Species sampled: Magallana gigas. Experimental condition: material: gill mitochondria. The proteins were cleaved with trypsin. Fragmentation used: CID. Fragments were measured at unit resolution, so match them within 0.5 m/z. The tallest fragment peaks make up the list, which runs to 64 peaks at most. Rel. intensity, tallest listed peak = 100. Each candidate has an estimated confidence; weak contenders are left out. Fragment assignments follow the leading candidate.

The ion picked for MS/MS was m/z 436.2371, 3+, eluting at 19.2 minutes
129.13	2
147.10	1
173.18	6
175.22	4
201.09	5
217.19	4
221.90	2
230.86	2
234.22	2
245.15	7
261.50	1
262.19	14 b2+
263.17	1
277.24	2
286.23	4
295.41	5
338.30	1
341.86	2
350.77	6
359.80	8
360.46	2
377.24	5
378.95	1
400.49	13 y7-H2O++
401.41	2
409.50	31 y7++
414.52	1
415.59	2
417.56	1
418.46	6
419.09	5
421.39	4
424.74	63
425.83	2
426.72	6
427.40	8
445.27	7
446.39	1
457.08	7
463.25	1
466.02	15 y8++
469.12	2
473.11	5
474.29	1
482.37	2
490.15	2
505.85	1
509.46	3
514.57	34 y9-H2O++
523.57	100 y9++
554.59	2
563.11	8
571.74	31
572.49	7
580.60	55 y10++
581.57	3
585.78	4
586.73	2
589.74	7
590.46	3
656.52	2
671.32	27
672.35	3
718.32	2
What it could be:
* FNDLVEEGKKK (0.99)
Modified residues: none
Monoisotopic mass: 1305.6929 Da
Bond coverage: 4 of 10
Observed mass: 1305.689 Da